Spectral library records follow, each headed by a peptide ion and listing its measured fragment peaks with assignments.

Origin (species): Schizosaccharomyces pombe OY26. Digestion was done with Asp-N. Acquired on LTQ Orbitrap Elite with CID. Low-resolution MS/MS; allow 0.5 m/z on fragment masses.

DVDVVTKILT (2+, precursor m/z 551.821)
[733.7, 1000]
[654.7, 372]
[870.4, 326] b8
[690.1, 260]
[483.3, 231]
[674.5, 198] y6
[492.3, 181]
[656.4, 173] y6-18
[516.4, 171]
[983.6, 159] b9
[523.9, 157]
[575.4, 156] y5
[429.1, 154] b4
[605.0, 151]
[619.9, 145]
[438.2, 128]
[330.1, 117] b3
[688.0, 114]
[187.0, 108] a2
[510.2, 99] b5-18
[721.4, 98]
[579.1, 97]
[594.3, 93]
[724.6, 92]
[658.2, 91]
[520.5, 89]
[628.1, 88]
[609.8, 88]
[507.1, 87]
[557.6, 86]
[521.5, 86]
[505.9, 85]
[514.8, 85]
[489.2, 85]
[647.8, 83]
[215.0, 82] b2
[624.5, 81]
[508.2, 77]
[734.6, 76]
[653.1, 76]
[629.4, 72] b6
[513.2, 70]
[494.9, 67]
[401.3, 67] a4
[585.9, 67]
[645.4, 64]
[643.7, 64]
[614.6, 63]
[445.1, 61]
[888.5, 61] y8
[415.3, 61]
[511.6, 60]
[673.7, 60]
[478.2, 60]
[631.0, 59]
[606.2, 59]
[341.0, 57]
[474.4, 56] y4
[485.6, 56]
[732.5, 53]
[490.1, 53]
[504.8, 53]
[611.4, 53]
[437.2, 52]
[773.5, 52] y7
[500.1, 52]
[455.3, 50]
[638.7, 49]
[577.0, 49]
[598.5, 49]
[636.7, 48]
[435.8, 48]
[640.7, 48]
[725.2, 48]
[696.3, 47]
[509.4, 46]
[503.1, 46]
[325.0, 46]
[589.4, 45]
[678.3, 45]
[477.2, 45]
[669.2, 45]
[472.4, 44]
[601.2, 44]
[499.0, 43]
[622.7, 43]
[755.5, 43] y7-18
[591.4, 42]
[487.9, 42]
[461.9, 42]
[623.6, 42]
[693.7, 42]
[487.0, 41]
[618.6, 41]
[274.2, 41]
[659.2, 41]
[723.5, 39]
[342.0, 39]
[586.6, 39]
[458.2, 39]
Confidence: 99%

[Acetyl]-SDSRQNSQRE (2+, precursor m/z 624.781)
[502.9, 1000] y8(2+)
[560.7, 234] y9(2+)
[438.2, 151]
[494.5, 98]
[511.1, 67]
[761.4, 62] y6
[551.2, 59]
[551.9, 59]
[559.9, 59]
[519.3, 53] y4
[762.4, 51]
[493.6, 50]
[439.1, 48]
[488.2, 48] b4
[589.2, 42]
[429.3, 38]
[744.5, 38]
[530.9, 37]
[510.1, 36]
[593.7, 35]
[486.2, 32]
[537.3, 32]
[287.1, 30] y2-17
[542.4, 29]
[227.2, 28] b2-18
[633.3, 28] y5
[492.7, 24]
[513.8, 24]
[563.3, 23]
[945.4, 23] b8
[600.7, 23]
[565.1, 22]
[595.4, 22]
[588.2, 22]
[432.2, 21] y3
[586.4, 21]
[512.9, 21]
[535.1, 21]
[701.3, 21]
[487.4, 20]
[556.6, 20]
[730.4, 20]
[430.2, 20]
[581.1, 20]
[817.5, 19]
[470.4, 19]
[599.1, 18]
[576.4, 18]
[508.0, 17]
[743.4, 17]
[582.3, 17]
[567.2, 17]
[504.5, 16]
[900.3, 16]
[552.7, 16]
[528.8, 16]
[480.3, 16]
[485.1, 16]
[543.5, 15]
[497.3, 15]
[598.2, 15]
[508.9, 15]
[414.3, 15]
[800.4, 14]
[460.3, 14]
[558.6, 14]
[572.1, 14]
[520.1, 13] y4 13C
[458.3, 13]
[348.2, 13]
[424.4, 13]
[573.1, 13]
[597.3, 13]
[592.1, 13]
[714.4, 13]
[398.2, 13]
[506.2, 13]
[731.4, 13]
[244.3, 13]
[580.1, 13]
[575.5, 12]
[442.0, 12]
[459.2, 12]
[517.1, 12]
[476.8, 12]
[550.1, 12]
[507.1, 12]
[490.8, 12]
[421.0, 12]
[372.3, 11]
[569.3, 11]
[745.5, 11]
[529.8, 11]
[785.0, 11]
[571.4, 11]
[391.2, 11]
[848.4, 11]
[702.4, 11]
[520.8, 11]
[385.0, 11]
Confidence: 99%